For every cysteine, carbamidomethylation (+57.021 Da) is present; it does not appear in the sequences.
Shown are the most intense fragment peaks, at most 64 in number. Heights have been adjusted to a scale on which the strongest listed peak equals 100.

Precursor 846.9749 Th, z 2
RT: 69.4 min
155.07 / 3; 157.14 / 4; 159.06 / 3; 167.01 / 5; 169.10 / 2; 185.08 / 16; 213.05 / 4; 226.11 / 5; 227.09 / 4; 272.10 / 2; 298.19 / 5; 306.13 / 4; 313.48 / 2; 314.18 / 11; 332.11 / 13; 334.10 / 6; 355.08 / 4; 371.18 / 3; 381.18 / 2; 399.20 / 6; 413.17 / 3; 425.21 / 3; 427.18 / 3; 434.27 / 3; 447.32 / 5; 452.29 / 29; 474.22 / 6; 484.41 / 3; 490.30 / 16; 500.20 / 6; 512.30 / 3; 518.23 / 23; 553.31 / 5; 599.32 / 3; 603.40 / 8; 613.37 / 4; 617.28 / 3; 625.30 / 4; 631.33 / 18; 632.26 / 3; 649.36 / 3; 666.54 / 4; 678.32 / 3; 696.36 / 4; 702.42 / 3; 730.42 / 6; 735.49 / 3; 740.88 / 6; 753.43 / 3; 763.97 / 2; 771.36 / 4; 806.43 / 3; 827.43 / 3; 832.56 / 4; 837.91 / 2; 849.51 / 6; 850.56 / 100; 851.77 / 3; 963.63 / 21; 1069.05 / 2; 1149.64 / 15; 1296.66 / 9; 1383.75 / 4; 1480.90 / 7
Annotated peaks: 155.07 [y1 +K[Label:13C(6)15N(2)]], 226.11 [y2 +A], 452.29 [y4 +PE], 553.31 [y5 +T], 666.54 [y6 +L], 753.43 [y7 +S], 850.56 [y8 +P], 963.63 [y9 +I], 1149.64 [y10 +W], 1296.66 [y11 +F], 1383.75 [y12 +S], 1480.90 [y13 +P], 213.05 [b2 +VL], 730.42 [b6], 434.27 [y4-18], 735.49 [y7-18], 832.56 [y8-18], 185.08 [a2], 702.42 [a6], 159.06 [Imm-W]
Peptide matches:
- VLPSFWIPSLTPEAK[Label:13C(6)15N(2)] 99%
Calculated monoisotopic mass: 1691.9378 Da; Intensity explained: 52%; Source protein: Nitric oxide synthase-interacting protein (NOSIP, Q9Y314); Residues the ladder does not order: V1-L2, P12-E13

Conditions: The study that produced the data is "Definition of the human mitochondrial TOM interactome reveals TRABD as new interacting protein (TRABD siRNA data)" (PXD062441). organism=Homo sapiens. Recorded for this sample: strain: HEK293 Flp-In T-REx; material: whole cell lysate; medium: SILAC DMEM high glucose with 10% dialyzed FBS; time: 72 h after siRNA transfection; silac mix: TRABD siRNA versus non-targeting siRNA. Proteins were proteolysed with trypsin. Mass spectrometer: Orbitrap Ascend. Fragmentation method: HCD. Expect fragment mass errors of up to 0.5 m/z.